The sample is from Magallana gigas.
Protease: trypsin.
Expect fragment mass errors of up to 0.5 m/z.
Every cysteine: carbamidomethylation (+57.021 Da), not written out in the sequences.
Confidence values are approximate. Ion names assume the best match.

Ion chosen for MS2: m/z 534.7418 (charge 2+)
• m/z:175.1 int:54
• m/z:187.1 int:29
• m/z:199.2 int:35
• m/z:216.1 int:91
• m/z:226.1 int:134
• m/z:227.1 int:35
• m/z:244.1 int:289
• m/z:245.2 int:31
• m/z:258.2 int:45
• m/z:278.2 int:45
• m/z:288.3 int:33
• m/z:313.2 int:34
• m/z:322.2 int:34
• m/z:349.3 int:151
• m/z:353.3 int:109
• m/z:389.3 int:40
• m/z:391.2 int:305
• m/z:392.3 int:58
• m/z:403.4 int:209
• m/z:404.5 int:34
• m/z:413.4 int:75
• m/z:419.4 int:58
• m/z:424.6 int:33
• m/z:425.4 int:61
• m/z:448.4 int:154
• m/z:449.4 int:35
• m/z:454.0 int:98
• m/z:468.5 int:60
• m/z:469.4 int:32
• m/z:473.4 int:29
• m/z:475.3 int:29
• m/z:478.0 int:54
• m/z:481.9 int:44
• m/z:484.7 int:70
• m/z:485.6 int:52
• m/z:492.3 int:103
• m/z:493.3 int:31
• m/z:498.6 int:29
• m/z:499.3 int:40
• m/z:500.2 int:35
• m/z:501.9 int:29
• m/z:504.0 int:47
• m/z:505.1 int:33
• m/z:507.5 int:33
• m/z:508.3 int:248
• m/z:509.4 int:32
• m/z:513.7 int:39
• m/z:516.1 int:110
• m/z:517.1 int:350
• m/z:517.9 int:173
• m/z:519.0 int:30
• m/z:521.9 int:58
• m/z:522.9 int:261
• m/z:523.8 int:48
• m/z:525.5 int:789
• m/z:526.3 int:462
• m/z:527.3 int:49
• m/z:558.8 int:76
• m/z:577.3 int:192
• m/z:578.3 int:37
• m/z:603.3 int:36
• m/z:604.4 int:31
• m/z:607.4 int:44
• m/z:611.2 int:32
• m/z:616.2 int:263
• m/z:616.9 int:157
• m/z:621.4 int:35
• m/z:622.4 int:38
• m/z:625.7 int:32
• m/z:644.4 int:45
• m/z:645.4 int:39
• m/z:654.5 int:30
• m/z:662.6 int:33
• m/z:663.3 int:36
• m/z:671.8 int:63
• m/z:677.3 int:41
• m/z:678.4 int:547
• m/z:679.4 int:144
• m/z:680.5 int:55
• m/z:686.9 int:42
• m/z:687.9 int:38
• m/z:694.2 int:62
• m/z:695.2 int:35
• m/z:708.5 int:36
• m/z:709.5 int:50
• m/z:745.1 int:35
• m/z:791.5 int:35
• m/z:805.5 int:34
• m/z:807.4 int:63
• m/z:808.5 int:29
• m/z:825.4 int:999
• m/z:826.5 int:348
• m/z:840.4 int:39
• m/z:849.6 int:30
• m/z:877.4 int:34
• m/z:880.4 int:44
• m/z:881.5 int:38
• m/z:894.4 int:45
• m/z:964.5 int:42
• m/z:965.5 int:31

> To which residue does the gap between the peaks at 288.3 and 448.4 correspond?
gap=160.1; residue=cysteine (C) with carbamidomethylation; residue mass=160.0

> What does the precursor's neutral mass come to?
Taking the proton mass 1.00728 off the m/z and then multiplying by 2 gives 1067.469 Da.

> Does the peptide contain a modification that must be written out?
Negative.

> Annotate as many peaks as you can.
175.1,y1
288.3,y2
448.4,y3
577.3,y4
678.4,y5
825.4,y6
244.1,b2
391.2,b3
492.3,b4
894.4,b7
807.4,y6-H2O
226.1,b2-H2O
603.3,b5-H2O
877.4,b7-NH3
216.1,a2
525.5,precursor-H2O++
392.3,b3 M+1
449.4,y3 M+1
493.3,b4 M+1
578.3,y4 M+1
679.4,y5 M+1
826.5,y6 M+1

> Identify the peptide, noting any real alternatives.
  NEFTECIR | almost certain, 99%

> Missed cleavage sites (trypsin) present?
No site was missed.